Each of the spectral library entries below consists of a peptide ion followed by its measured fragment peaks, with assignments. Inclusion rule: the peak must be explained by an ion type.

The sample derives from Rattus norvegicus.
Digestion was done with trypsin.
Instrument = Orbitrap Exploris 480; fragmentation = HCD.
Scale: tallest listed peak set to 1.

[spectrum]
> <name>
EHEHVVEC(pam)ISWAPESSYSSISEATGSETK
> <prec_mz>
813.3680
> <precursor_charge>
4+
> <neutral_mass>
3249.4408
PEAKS
136.075,0.335 imm Y
159.091,0.224 imm W
173.128,0.095 IS-CO internal
201.123,0.071 IS internal
227.103,0.203 PE internal
248.162,0.062 y2
251.104,0.060 SY internal
296.123,0.079 PES-H2O internal
298.142,0.059 APE internal
314.133,0.117 PES internal
411.688,0.060 y8^2
464.234,0.064 y4
517.724,0.195 b8^2
521.254,0.296 y5
533.208,0.058 b4
574.270,0.095 b9^2
608.776,0.256 b10-H2O^2
617.779,0.156 b10^2
622.304,0.395 y6
632.281,0.165 b5
693.343,0.472 y7
701.815,0.183 b11-H2O^2
702.312,0.246 b11-H2O^2+i
731.350,0.194 b6
746.338,0.198 b12^2
804.384,0.095 y8-H2O
822.380,0.349 y8
842.384,0.075 b7-H2O
860.392,0.204 b7
880.404,0.157 y17^2
891.402,0.126 y9-H2O
909.416,1.000 y9
937.417,0.095 b16-H2O^2
1022.496,0.149 y10
1034.455,0.131 b8
1035.432,0.079 b28^3
1109.543,0.110 y11
1110.548,0.118 y11+i
1147.510,0.126 b9
1178.572,0.098 y12-H2O
1196.567,0.296 y12
1216.550,0.238 b10-H2O
1359.645,0.074 y13
1473.652,0.082 b12-H2O
1491.678,0.299 b12
Conf.: probable, 90%

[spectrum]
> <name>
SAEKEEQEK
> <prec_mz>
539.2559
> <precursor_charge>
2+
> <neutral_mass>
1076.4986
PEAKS
129.102,0.524 y1-H2O
130.086,0.131 y1-NH3
131.081,0.549 a2
147.113,0.242 y1
159.076,0.398 b2
173.091,0.037 AE-CO internal
201.087,0.031 AE internal
258.109,0.057 EQ internal
258.144,0.184 y2-H2O
270.106,0.028 b3-H2O
276.156,0.154 y2
288.119,0.093 b3
386.203,0.101 y3-H2O
386.694,0.024 y6-H2O^2
395.701,0.223 y6^2
404.215,0.146 y3
451.217,0.401 y7-H2O^2
460.222,0.193 y7^2
487.230,0.033 y8-NH3^2
495.740,0.337 y8^2
515.247,0.136 y4-H2O
516.226,0.030 y4-NH3
527.244,0.126 b5-H2O
530.250,0.161 precursor-H2O^2
530.751,0.164 precursor-H2O^2+i
533.255,0.323 y4
545.256,0.186 b5
644.289,0.342 y5-H2O
646.303,0.028 a6
656.284,0.085 b6-H2O
662.299,0.989 y5
674.298,0.197 b6
772.381,0.070 y6-H2O
784.351,0.036 b7-H2O
785.333,0.056 b7-NH3
790.393,1.000 y6
802.362,0.141 b7
901.427,0.182 y7-H2O
913.395,0.065 b8-H2O
919.435,0.703 y7
931.398,0.143 b8
990.469,0.079 y8
Conf.: secure, 99%

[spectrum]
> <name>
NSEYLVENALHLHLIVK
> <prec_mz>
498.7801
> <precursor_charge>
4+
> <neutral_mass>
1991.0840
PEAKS
136.075,0.719 imm Y
147.113,0.269 y1
202.083,0.357 b2
246.181,0.594 y2
277.154,0.279 YL internal
331.128,0.520 b3
430.278,0.464 y7^2
494.189,0.432 b4
579.365,0.455 y10^2
579.863,0.460 y10^2+i
609.407,0.638 y5
634.877,0.710 y11-H2O^2
643.884,1.000 y11^2
693.416,0.666 y12^2
722.491,0.838 y6
749.969,0.272 y13^2
859.559,0.759 y7
Conf.: secure, 99%

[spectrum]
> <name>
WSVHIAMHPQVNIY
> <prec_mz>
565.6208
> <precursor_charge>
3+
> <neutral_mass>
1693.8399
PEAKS
110.071,0.340 imm H
136.076,0.952 imm Y
159.092,0.114 imm W
182.081,1.000 y1
226.119,0.419 PQ internal
256.108,0.158 b2-H2O
274.118,0.102 b2
295.167,0.075 y2
325.187,0.183 PQV internal
355.176,0.108 b3-H2O
439.231,0.517 PQVN internal
501.254,0.074 y8^2
510.244,0.357 b4
530.266,0.180 b9^2
552.311,0.111 PQVNI internal
585.295,0.075 b10-H2O^2
585.782,0.217 b10-NH3^2
594.291,0.795 b10^2
623.331,0.310 b5
635.311,0.112 b11-NH3^2
643.827,0.452 b11^2
692.338,0.195 b12-NH3^2
694.362,0.185 b6
700.846,0.853 b12^2
748.392,0.072 b13-H2O^2
825.408,0.304 b7
870.448,0.262 y7
934.478,0.241 a8
962.465,0.646 b8
1187.585,0.077 b10
Conf.: secure, 99%

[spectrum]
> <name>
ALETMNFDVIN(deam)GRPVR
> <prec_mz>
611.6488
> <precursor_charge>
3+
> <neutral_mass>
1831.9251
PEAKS
157.133,1.000 a2
175.120,0.186 y1
185.128,0.618 b2
292.686,0.592 y5^2
350.199,0.427 y6^2
456.276,0.411 y8^2
513.791,0.322 y9^2
584.360,0.785 y5
587.328,0.442 y10^2
635.833,0.272 y11-NH3^2
644.341,0.851 y11^2
682.357,0.230 y6-NH3
699.388,0.305 y6
709.865,0.668 y12^2
760.388,0.912 y13^2
815.901,0.454 y14-H2O^2
816.411,0.681 y14-NH3^2
824.914,0.753 y14^2
Conf.: secure, 99%